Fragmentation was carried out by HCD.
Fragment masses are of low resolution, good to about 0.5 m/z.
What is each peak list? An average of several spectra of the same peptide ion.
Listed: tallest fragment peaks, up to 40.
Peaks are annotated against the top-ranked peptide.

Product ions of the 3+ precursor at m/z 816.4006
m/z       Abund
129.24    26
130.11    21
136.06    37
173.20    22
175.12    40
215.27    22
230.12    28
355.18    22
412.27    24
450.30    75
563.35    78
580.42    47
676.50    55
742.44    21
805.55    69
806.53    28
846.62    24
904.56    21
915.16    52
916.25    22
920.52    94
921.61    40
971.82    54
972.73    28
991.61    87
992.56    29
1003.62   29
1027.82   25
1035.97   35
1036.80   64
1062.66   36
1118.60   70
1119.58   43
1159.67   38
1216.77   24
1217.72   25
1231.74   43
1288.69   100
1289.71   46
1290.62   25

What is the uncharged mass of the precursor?
2446.180 Da, i.e. (m/z − 1.00728) × 3.

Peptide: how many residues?
23 residues long.

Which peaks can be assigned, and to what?
y1 = 175.12, y4 = 450.30, y5 = 563.35, y6 = 676.50, y7 = 805.55, y8 = 920.52, y9 = 991.61, y10 = 1062.66, y11 = 1159.67, y11 2+ = 580.42, y12 = 1216.77, y17 2+ = 915.16, y18 2+ = 971.82, y19 2+ = 1035.97, b2 = 173.20, b3 = 230.12, b8 = 904.56, b9 = 1003.62, b10 = 1118.60, b11 = 1231.74, b12 = 1288.69, y19-NH3 2+ or b20 2+ = 1027.82, y7 isotope = 806.53, y8 isotope = 921.61, y9 isotope = 992.56, b10 isotope = 1119.58, b12 isotope = 1289.71

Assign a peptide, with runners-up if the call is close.
DGGFEIERVDLGPAADEIIGSMR (99%)

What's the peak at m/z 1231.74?
m/z 1231.74 is b11: the first 11 residues (DGGFEIERVDL), charge 1+.

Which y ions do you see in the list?
y1, y4, y5, y6, y7, y8, y9, y10, y11, y12, y17, y18 and y19.

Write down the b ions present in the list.
b2, b3, b8, b9, b10, b11 and b12.